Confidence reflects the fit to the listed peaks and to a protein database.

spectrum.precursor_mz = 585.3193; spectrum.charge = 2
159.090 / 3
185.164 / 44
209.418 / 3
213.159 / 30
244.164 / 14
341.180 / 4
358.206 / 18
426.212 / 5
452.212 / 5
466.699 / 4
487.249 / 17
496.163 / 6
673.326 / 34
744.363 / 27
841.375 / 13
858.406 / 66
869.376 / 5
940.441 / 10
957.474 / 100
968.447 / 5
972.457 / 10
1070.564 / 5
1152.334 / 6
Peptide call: VIVNAWENPK (0.99)
Modifications: none
Molecular formula: C54H84N14O15
Monoisotopic mass: 1168.6241 Da
Share of listed intensity explained: 89%
Bonds covered: 8 of 9
From protein: Protein kinase domain-containing protein (SS50377_18364, V6LC62)
Protein positions: 1110-1119
Measured neutral mass: 1168.624 Da
Residues the ladder does not order: P9-K10
Peak annotations: imm W (159.09) | a(2) (185.16) | b(2) (213.16) | y(2) (244.16) | y(3)-NH3 (341.18) | y(3) (358.21) | y(4) (487.25) | y(5) (673.33) | y(6) (744.36) | y(7)-NH3 (841.38) | y(7) (858.41) | y(8)-NH3 (940.44) | y(8) (957.47) | y(9) (1070.56)

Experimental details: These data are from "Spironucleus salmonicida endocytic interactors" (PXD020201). The sample was sourced from Spironucleus salmonicida. Sample details: extract: native anti-HA co-immunoprecipitation eluate. Proteins were cut into peptides with trypsin. The mass spectrometer was Orbitrap Fusion Lumos.